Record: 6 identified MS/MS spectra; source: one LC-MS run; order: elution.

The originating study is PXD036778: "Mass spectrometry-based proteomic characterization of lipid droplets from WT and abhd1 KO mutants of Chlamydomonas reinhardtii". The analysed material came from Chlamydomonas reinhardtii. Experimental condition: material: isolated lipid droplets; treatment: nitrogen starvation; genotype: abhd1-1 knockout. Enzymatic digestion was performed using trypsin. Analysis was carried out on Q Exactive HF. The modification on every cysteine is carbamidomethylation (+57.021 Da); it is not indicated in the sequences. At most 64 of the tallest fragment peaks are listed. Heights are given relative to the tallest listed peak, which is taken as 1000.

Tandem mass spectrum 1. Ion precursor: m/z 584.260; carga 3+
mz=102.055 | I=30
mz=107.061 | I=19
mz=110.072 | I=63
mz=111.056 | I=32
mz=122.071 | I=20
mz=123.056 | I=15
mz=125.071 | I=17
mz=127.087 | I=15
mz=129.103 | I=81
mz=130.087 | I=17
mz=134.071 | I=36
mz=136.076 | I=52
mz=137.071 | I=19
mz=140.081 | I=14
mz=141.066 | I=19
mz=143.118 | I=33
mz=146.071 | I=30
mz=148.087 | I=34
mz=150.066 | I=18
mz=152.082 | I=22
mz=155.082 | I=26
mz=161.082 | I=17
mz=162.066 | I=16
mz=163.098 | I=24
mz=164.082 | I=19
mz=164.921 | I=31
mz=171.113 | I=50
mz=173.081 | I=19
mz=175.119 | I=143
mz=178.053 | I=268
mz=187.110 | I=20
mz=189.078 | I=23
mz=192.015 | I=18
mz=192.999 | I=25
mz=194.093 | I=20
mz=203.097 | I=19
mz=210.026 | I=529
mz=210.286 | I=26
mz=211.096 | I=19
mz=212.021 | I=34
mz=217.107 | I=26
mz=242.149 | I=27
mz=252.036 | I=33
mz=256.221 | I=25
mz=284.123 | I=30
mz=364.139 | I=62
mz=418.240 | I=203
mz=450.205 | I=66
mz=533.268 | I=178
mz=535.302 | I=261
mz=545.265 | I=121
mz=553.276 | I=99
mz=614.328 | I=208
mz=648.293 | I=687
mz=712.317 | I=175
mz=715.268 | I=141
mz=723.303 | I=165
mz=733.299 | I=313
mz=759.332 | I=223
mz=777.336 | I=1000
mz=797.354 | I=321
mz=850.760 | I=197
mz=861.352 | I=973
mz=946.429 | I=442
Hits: {"RNM(ox)EEGAGLEDDATAR": "highly likely"}
PTMs: oxidation on M3
Share of listed intensity explained: 53%
Protein match: Uncharacterized protein (CHLRE_01g040900v5, A0A2K3E7E4)
Measured neutral mass: 1749.758 Da
Order not fixed by the main ion series: R1-G6, A7-G8, A13-A15
Annotated peaks: 102.055 is immonium E | 143.118 is int(GL-CO) | 171.113 is int(GL) | 175.119 is y1 | 242.149 is int(AGL) | 418.240 is y4 | 533.268 is y5 | 648.293 is y6 | 733.299 is b6 | 759.332 is y7-H2O | 777.336 is y7 | 797.354 is b8-CH4SO | 861.352 is b8

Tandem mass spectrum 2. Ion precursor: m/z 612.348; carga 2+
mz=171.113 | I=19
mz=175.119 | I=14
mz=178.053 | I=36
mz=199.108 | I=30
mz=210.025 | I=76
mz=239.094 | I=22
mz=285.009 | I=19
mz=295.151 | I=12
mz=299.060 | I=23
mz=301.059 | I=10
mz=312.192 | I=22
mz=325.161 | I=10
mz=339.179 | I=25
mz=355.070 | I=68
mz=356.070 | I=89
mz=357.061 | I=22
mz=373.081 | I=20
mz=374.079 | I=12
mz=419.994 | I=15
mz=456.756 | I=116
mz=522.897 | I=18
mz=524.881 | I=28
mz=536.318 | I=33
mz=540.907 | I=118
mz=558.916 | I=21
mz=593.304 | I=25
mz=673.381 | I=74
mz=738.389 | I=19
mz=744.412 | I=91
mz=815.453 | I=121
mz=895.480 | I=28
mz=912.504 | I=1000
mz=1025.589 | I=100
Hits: {"TPLPAAHTLFR": "almost certain"}
PTMs: none
Share of listed intensity explained: 70%
Protein match: Glycosyltransferase subfamily 4-like N-terminal domain-containing protein (CHLRE_12g516550v5, A0A2K3D3T2)
Measured neutral mass: 1222.681 Da
Order not fixed by the main ion series: T1-P2, T8-F10
Annotated peaks: 171.113 is a2 | 175.119 is y1 | 199.108 is b2 | 312.192 is b3 | 456.756 is y8^2+ | 536.318 is y4 | 673.381 is y5 | 744.412 is y6 | 815.453 is y7 | 895.480 is y8-NH3 | 912.504 is y8 | 1025.589 is y9

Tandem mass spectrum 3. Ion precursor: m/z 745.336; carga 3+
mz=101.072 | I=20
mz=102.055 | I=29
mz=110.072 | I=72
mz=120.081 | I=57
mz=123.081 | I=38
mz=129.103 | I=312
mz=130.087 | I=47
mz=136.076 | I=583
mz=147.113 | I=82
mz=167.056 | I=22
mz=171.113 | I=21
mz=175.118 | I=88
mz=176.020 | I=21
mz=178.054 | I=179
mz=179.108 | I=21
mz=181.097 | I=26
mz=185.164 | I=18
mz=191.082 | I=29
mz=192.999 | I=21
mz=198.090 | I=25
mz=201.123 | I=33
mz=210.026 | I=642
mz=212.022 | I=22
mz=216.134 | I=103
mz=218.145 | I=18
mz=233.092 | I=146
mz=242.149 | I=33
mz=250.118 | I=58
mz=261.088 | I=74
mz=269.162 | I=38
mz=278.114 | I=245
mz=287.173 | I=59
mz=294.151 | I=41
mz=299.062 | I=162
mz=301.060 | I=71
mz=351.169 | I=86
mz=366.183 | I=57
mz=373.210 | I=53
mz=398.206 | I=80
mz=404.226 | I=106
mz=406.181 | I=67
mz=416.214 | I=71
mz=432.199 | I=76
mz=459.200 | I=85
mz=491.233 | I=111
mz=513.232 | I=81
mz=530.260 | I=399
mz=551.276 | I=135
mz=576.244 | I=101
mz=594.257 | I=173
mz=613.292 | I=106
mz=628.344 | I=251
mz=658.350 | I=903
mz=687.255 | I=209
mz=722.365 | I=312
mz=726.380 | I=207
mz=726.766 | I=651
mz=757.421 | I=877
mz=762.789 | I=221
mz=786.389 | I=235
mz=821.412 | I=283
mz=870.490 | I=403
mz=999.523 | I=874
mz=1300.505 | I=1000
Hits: {"YNSSFHCFQEIVKNEGM(ox)K": "highly likely"}
PTMs: oxidation on M17
Share of listed intensity explained: 48%
Protein match: ADP,ATP carrier protein (ABT, P27080)
Measured neutral mass: 2232.986 Da
Order not fixed by the main ion series: Y1-N2, S3-E10, V12-K13, N14-E15
Annotated peaks: 101.072 is immonium Q | 102.055 is immonium E | 110.072 is immonium H | 120.081 is immonium F | 129.103 is y1-H2O | 130.087 is y1-NH3 | 136.076 is immonium Y | 147.113 is y1 | 250.118 is a2 | 261.088 is b2-NH3 | 278.114 is b2 | 287.173 is y3-CH4SO | 294.151 is y2 | 351.169 is y3 | 416.214 is y4-CH4SO | 459.200 is int(SSFH) | 530.260 is y5-CH4SO | 576.244 is y5-H2O | 594.257 is y5 | 658.350 is y6-CH4SO | 757.421 is y7-CH4SO | 821.412 is y7 | 1300.505 is b10

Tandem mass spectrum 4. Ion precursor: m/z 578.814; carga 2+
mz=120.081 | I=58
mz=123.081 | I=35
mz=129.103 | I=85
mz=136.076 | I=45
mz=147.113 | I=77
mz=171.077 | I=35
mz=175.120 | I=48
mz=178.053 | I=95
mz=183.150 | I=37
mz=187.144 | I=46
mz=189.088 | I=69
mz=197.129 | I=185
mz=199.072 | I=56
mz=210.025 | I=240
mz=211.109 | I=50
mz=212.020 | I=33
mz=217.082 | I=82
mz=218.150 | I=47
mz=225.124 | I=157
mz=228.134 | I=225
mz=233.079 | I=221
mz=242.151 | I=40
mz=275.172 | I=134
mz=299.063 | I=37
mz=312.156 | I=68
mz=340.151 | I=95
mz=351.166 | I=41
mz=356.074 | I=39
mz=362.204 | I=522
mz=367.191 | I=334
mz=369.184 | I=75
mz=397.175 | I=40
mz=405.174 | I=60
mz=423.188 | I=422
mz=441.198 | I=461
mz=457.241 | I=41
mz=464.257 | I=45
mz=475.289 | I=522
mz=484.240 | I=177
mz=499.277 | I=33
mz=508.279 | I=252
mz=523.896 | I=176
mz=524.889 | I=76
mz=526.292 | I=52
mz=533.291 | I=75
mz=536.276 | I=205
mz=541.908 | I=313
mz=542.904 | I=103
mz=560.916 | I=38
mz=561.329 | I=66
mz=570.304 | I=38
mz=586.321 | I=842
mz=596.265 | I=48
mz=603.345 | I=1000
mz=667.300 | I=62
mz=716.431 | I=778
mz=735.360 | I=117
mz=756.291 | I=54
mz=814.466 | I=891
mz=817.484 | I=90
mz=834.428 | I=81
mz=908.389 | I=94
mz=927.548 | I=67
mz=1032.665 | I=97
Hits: {"(pyro)-QLDTIQLSGAK": "almost certain"}
PTMs: cyclisation to pyroglutamate on the N-terminus
Share of listed intensity explained: 56%
Protein match: Uncharacterized protein (CHLRE_03g196900v5, A8IWT7)
Measured neutral mass: 1155.613 Da
Order not fixed by the main ion series: Q1-L2
Annotated peaks: 129.103 is y1-H2O | 147.113 is y1 | 189.088 is int(DT-CO) | 197.129 is a2 | 199.072 is int(DT-H2O) | 217.082 is int(DT) | 218.150 is y2 | 225.124 is b2 | 242.151 is int(IQ) | 275.172 is y3 | 312.156 is a3 | 340.151 is b3 | 362.204 is y4 | 423.188 is b4-H2O | 441.198 is b4 | 475.289 is y5 | 536.276 is b5-H2O | 570.304 is prec-NH3^2+ | 586.321 is y6-NH3 | 603.345 is y6 | 716.431 is y7 | 817.484 is y8

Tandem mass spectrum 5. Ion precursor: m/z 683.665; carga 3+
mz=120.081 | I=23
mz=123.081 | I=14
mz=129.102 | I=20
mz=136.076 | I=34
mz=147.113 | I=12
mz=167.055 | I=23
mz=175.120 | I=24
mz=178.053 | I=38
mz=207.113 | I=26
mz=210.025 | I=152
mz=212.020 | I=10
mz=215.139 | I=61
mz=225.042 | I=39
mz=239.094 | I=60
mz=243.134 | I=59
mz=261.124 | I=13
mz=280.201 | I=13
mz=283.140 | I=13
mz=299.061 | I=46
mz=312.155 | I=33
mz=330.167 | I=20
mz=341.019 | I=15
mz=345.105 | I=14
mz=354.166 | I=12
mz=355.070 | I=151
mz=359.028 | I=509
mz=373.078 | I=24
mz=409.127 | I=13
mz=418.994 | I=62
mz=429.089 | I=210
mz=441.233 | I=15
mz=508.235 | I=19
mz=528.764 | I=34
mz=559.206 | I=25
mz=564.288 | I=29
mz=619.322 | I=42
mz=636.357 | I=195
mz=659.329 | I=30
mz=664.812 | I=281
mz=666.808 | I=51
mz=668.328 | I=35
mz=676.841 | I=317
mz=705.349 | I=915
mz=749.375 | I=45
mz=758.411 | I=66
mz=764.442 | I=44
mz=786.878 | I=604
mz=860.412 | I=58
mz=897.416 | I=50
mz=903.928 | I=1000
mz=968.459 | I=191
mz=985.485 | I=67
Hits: {"LESFYGPQAAAYDAFRSR": "almost certain"}
PTMs: none
Share of listed intensity explained: 65%
Protein match: Betaine lipid synthase (BTA1, Q6DN05)
Measured neutral mass: 2047.973 Da
Order not fixed by the main ion series: P7-Q8, A11-D13, A14-S17
Annotated peaks: 120.081 is immonium F | 136.076 is immonium Y | 175.120 is y1 | 215.139 is a2 | 243.134 is b2 | 283.140 is int(GPQ) | 312.155 is b3-H2O | 330.167 is b3 | 528.764 is y9^2+ | 564.288 is y10^2+ | 619.322 is y5-NH3 | 636.357 is y5 | 668.328 is y12-NH3^2+ | 676.841 is y12^2+ | 705.349 is y13^2+ | 786.878 is y14^2+ | 860.412 is y15^2+ | 897.416 is y7-NH3 | 903.928 is y16^2+ | 968.459 is y17^2+ | 985.485 is y8

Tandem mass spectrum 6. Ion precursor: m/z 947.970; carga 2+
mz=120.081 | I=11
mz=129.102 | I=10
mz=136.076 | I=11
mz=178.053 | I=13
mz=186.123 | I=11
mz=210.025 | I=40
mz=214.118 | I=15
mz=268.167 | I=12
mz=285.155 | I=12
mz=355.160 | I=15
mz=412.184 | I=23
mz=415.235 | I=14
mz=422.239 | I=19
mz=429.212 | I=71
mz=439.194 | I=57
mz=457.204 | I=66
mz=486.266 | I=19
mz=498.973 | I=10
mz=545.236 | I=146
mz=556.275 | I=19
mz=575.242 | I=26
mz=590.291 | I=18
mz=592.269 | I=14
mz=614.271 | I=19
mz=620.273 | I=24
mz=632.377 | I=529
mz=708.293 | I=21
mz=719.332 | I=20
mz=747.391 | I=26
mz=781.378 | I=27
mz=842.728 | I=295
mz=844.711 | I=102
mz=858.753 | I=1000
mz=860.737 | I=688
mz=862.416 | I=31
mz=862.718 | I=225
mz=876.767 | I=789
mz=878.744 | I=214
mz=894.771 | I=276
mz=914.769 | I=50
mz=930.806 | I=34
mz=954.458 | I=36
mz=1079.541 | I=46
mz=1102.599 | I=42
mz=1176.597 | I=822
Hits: {"GDAGGVVYPGGAFDPLGFAK": "highly likely"}
PTMs: none
Share of listed intensity explained: 31%
Measured neutral mass: 1893.925 Da
Order not fixed by the main ion series: G1-V6, G10-F13, P15-L16, G17-K20
Annotated peaks: 120.081 is immonium F | 129.102 is y1-H2O | 136.076 is immonium Y | 214.118 is int(GGV) | 268.167 is int(PLG) | 285.155 is int(AGGV) | 415.235 is int(PLGF) | 422.239 is y4 | 439.194 is b6-H2O | 457.204 is b6 | 486.266 is int(PLGFA) | 545.236 is int(PGGAFD) | 556.275 is b7 | 632.377 is y6 | 719.332 is b8 | 747.391 is y7 | 1079.541 is y11 | 1176.597 is y12